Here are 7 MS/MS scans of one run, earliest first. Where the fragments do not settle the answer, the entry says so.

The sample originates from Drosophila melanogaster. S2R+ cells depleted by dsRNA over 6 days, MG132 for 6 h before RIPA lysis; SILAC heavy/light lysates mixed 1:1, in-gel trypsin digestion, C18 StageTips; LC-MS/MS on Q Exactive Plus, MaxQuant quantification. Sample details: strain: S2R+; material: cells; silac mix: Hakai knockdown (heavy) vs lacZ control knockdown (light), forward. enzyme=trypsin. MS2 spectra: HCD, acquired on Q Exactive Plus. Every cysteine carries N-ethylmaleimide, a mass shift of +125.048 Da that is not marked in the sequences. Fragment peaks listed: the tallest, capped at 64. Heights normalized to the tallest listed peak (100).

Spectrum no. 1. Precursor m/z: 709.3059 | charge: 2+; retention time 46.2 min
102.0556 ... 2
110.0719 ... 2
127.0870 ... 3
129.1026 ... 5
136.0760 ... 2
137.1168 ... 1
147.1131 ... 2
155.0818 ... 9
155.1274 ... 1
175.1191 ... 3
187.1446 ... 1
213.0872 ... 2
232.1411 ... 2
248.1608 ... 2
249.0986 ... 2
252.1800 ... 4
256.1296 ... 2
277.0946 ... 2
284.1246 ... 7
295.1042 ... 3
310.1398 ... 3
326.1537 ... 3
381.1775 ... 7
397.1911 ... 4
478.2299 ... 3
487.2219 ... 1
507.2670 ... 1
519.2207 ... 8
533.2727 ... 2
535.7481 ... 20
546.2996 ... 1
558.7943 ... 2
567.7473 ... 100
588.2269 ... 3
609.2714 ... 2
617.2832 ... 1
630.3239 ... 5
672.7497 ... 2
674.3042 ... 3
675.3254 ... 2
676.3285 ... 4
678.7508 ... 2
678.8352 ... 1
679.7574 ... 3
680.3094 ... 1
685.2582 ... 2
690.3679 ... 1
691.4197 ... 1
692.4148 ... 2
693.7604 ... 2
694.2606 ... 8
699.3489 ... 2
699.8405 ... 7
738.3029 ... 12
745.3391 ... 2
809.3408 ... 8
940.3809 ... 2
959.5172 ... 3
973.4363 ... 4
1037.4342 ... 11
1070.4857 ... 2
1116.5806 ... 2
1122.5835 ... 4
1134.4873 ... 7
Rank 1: (+26)-AGEPPMAGGGM(ox)GMGR
Chance of being right: 45%
Not ruled out: (+26)-AGEPPMAGGGMGM(ox)GR (45%)
Positional isomers that this scan does not fully resolve.
Peak labels (top candidate): 102.0556: E immonium, 127.0870: a2, 155.0818: b2, 175.1191: y1, 232.1411: y2, 256.1296: a3, 284.1246: b3, 326.1537: internal PPM, 381.1775: b4, 397.1911: internal PPMA, 478.2299: b5, 487.2219: y11-CH4SO 2+, 519.2207: y11 2+, 535.7481: y12-CH4SO 2+, 567.7473: y12 2+, 609.2714: b6, 617.2832: y7-CH4SO, 674.3042: y8-CH4SO, 680.3094: b7, 738.3029: y8, 745.3391: y9-CH4SO, 809.3408: y9, 940.3809: y10, 973.4363: y11-CH4SO, 1037.4342: y11, 1070.4857: y12-CH4SO, 1134.4873: y12

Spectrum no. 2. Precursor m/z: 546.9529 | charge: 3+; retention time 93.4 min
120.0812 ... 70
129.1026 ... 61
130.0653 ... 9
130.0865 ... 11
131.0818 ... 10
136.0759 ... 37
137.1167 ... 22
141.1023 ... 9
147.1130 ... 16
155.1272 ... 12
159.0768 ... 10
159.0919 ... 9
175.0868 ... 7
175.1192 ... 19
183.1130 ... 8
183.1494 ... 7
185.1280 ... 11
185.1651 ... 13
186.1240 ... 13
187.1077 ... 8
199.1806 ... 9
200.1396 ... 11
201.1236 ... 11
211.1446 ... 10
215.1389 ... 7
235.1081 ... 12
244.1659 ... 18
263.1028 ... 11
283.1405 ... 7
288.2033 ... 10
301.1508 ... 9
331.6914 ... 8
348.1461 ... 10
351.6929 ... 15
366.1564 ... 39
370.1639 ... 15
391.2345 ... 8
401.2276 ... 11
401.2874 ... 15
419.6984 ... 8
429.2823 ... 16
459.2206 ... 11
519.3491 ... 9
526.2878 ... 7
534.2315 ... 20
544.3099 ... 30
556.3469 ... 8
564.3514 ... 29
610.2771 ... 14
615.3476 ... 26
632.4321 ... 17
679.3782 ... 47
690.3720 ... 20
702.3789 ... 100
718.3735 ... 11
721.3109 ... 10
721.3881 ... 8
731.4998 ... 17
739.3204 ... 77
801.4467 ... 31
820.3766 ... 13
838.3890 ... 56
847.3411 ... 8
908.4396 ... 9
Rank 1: (ac)-HWPFEVVSADGKPK
Chance of being right: 80%
Peak labels: 120.0812: F immonium, 129.1026: y1-H2O, 130.0865: y1-NH3, 131.0818: internal SA-CO, 147.1130: y1, 159.0768: internal SA, 159.0919: W immonium, 186.1240: internal GK, 187.1077: internal VS, 244.1659: y2, 301.1508: internal DGK, 348.1461: b2-H2O, 351.6929: y7 2+, 366.1564: b2, 370.1639: b5 2+, 401.2276: y8 2+, 419.6984: b6 2+, 429.2823: y4, 544.3099: y5, 610.2771: b4, 615.3476: y6, 702.3789: y7, 721.3109: b5-H2O, 739.3204: b5, 801.4467: y8, 820.3766: b6-H2O, 838.3890: b6

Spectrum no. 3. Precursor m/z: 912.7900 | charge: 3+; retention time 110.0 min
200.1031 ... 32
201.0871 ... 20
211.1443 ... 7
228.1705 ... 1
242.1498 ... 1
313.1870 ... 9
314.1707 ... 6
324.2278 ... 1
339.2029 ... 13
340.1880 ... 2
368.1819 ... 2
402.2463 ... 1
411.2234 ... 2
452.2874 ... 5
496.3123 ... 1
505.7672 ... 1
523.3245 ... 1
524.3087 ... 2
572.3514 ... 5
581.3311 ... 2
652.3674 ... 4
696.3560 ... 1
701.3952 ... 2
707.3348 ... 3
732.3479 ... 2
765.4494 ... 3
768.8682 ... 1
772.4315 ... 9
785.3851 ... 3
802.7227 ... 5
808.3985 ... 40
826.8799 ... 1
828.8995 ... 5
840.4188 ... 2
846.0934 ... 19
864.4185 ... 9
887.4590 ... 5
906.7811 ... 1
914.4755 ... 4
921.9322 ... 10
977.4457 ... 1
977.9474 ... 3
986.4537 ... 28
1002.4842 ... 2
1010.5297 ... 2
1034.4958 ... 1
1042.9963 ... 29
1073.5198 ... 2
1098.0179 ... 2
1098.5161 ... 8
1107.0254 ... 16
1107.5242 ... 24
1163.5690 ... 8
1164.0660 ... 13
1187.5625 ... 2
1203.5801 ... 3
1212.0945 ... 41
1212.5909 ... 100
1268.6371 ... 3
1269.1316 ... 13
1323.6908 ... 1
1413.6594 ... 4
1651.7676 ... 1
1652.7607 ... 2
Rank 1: AQ(deam)LPLQIEDASRPENADDAEGLNIR
Chance of being right: 90%
Precursor error: +4.4 ppm; Order not shown by the fragments: A1-Q2, P13-E14, G21-L22, N23-R25
Peak labels: 201.0871: b2, 211.1443: internal LP, 242.1498: internal LQ, 314.1707: b3, 324.2278: internal LPL, 339.2029: internal PLQ, 340.1880: internal Q(deam)LP, 402.2463: y3, 411.2234: b4, 452.2874: internal LPLQ, 496.3123: a5, 524.3087: b5, 572.3514: y5, 581.3311: internal PLQIE, 652.3674: b6, 696.3560: internal PLQIED, 701.3952: y6, 707.3348: y13 2+, 765.4494: b7, 772.4315: y7, 785.3851: y14 2+, 808.3985: y22 3+, 828.8995: y15 2+, 846.0934: y23 3+, 864.4185: y16 2+, 887.4590: y8, 906.7811: p-H2O 3+, 921.9322: y17 2+, 977.4457: y18-H2O 2+, 977.9474: y18-NH3 2+, 986.4537: y18 2+, 1002.4842: y9, 1042.9963: y19 2+, 1073.5198: y10, 1098.0179: y20-H2O 2+, 1098.5161: y20-NH3 2+, 1107.0254: y20 2+, 1107.5242: y20 2+ isotope, 1163.5690: y21 2+, 1164.0660: y21 2+ isotope, 1187.5625: y11, 1203.5801: y22-NH3 2+, 1212.0945: y22 2+, 1212.5909: y22 2+ isotope, 1268.6371: y23 2+, 1323.6908: b12, 1413.6594: y13

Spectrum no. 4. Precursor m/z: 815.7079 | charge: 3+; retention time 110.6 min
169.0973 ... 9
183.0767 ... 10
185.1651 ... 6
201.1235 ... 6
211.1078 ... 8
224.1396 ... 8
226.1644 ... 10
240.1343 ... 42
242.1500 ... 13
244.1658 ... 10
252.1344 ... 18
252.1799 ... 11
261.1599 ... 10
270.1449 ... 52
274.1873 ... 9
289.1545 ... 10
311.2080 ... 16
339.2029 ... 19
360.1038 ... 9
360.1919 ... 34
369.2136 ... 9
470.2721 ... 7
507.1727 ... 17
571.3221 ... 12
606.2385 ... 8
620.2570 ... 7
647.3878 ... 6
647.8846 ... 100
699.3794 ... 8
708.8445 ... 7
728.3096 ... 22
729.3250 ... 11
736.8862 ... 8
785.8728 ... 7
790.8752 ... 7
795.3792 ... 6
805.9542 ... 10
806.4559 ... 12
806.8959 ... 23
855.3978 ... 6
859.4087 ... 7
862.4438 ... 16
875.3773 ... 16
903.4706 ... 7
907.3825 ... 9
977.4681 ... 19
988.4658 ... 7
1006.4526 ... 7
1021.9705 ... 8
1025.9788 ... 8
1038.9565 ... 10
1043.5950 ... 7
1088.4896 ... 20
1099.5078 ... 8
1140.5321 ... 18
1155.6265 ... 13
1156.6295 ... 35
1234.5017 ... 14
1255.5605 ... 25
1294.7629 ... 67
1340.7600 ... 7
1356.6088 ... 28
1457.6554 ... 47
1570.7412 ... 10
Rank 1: (ac)-VQVDDEFITTDYDYQTSHVK
Chance of being right: 90%
Precursor error: -0.0 ppm; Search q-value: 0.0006; Order not shown by the fragments: V1-Q2, D4-E6, S17-K20
Peak labels: 242.1500: a2, 252.1344: b2-H2O, 270.1449: b2, 360.1038: internal DDE, 369.2136: b3, 470.2721: y4, 507.1727: internal DDEF, 571.3221: y5, 699.3794: y6, 728.3096: b6, 729.3250: y12 2+, 785.8728: y13 2+, 859.4087: y14 2+, 862.4438: y7, 875.3773: b7, 977.4681: y8, 988.4658: b8, 1038.9565: y17 2+, 1088.4896: y18 2+, 1140.5321: y9, 1255.5605: y10, 1356.6088: y11, 1457.6554: y12, 1570.7412: y13

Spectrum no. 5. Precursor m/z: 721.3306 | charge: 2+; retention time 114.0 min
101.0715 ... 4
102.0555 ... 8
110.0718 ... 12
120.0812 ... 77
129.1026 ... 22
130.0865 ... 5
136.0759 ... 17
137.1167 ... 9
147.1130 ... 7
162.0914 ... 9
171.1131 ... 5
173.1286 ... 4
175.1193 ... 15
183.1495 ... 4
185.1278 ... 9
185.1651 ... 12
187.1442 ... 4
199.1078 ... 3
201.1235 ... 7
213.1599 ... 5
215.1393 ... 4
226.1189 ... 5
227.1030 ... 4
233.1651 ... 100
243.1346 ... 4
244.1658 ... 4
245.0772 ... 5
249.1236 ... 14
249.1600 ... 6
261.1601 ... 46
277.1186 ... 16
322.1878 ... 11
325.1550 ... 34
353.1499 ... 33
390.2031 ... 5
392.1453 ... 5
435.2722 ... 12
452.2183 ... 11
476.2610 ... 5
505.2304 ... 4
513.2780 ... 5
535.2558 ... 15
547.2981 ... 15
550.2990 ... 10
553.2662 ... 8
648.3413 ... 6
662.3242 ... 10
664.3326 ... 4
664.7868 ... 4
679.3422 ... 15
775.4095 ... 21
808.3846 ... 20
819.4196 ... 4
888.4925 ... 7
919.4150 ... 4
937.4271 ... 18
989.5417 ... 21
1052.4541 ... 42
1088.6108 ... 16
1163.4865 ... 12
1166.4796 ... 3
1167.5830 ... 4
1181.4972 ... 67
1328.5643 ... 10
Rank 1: LFEDEEQ(deam)DLFR
Chance of being right: 99%
Precursor error: +4.0 ppm; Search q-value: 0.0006; Order not shown by the fragments: none
Peak labels: 102.0555: E immonium, 120.0812: F immonium, 175.1193: y1, 233.1651: a2, 245.0772: internal ED, 249.1236: internal FE-CO, 261.1601: b2, 277.1186: internal FE, 322.1878: y2, 390.2031: b3, 392.1453: internal FED, 435.2722: y3, 505.2304: b4, 550.2990: y4, 664.7868: y10 2+, 679.3422: y5, 808.3846: y6, 919.4150: y7-H2O, 937.4271: y7, 1052.4541: y8, 1163.4865: y9-H2O, 1181.4972: y9, 1328.5643: y10

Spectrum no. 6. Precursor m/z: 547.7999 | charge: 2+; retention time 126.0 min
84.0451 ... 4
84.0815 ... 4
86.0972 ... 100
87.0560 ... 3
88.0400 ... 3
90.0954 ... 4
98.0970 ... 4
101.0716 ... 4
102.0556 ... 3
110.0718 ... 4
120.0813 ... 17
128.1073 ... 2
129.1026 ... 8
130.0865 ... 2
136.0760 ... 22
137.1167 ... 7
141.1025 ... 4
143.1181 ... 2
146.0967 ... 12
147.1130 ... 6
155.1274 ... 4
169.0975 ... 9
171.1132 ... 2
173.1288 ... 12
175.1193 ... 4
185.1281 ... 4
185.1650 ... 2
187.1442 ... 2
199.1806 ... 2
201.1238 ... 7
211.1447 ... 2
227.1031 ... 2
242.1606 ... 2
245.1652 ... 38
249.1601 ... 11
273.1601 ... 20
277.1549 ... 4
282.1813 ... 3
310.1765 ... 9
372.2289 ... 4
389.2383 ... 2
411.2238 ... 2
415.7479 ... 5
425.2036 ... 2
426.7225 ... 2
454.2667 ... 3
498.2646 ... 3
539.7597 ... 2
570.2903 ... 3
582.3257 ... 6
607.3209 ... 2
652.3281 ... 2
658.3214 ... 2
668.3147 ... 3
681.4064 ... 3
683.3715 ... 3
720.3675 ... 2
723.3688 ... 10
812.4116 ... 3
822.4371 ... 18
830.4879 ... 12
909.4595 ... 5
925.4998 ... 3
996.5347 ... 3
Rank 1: (+26)-VFVANLDYK
Chance of being right: 75%
Peak labels: 84.0815: K-NH3 immonium, 86.0972: L/I immonium, 87.0560: N immonium, 88.0400: D immonium, 98.0970: a1, 120.0813: F immonium, 129.1026: y1-H2O, 130.0865: y1-NH3, 136.0760: Y immonium, 143.1181: internal VA-CO, 147.1130: y1, 171.1132: internal VA, 245.1652: a2, 273.1601: b2, 310.1765: y2, 372.2289: b3, 425.2036: y3, 652.3281: y5, 723.3688: y6, 822.4371: y7

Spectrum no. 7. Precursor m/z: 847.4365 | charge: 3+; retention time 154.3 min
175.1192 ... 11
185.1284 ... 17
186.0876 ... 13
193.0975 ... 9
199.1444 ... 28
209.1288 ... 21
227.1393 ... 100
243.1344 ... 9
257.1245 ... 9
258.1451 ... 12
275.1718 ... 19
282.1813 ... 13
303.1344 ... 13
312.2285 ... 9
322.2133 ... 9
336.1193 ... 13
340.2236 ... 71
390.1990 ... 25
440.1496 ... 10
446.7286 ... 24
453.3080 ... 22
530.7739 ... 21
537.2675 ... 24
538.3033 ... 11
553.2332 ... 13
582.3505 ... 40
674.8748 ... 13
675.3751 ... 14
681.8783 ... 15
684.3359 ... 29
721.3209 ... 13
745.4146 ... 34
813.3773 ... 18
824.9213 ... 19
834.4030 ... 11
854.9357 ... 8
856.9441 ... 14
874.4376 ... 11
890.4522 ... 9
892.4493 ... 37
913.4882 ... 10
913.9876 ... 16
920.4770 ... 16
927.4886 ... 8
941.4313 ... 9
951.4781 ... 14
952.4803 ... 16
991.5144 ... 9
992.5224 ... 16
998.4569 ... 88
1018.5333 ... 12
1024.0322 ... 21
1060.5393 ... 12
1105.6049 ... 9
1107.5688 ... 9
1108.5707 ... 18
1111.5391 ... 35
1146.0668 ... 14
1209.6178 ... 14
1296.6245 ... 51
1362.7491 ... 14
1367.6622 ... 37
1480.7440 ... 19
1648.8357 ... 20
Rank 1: (ac)-LAIIEYM(ox)PALAGQLGQEFFDQK
Chance of being right: 85%
Precursor error: +8.2 ppm; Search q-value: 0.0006; Order not shown by the fragments: L1-A2, P8-A9, G12-Q13, Q21-K22
Peak labels: 185.1284: internal AI, 186.0876: internal GQ, 199.1444: a2, 209.1288: b2-H2O, 227.1393: b2, 243.1344: internal IE, 257.1245: internal AGQ, 258.1451: y2-NH3, 275.1718: y2, 282.1813: internal PAL, 312.2285: a3, 322.2133: b3-H2O, 340.2236: b3, 390.1990: y3, 440.1496: internal EYM(ox), 453.3080: b4, 537.2675: y4, 538.3033: internal PALAGQ, 553.2332: internal IEYM(ox), 582.3505: b5, 684.3359: y5, 745.4146: b6, 813.3773: y6, 824.9213: y15 2+, 874.4376: b7-H2O, 892.4493: b7, 941.4313: y7, 998.4569: y8, 1060.5393: b9, 1111.5391: y9, 1296.6245: y11, 1367.6622: y12, 1480.7440: y13, 1648.8357: y15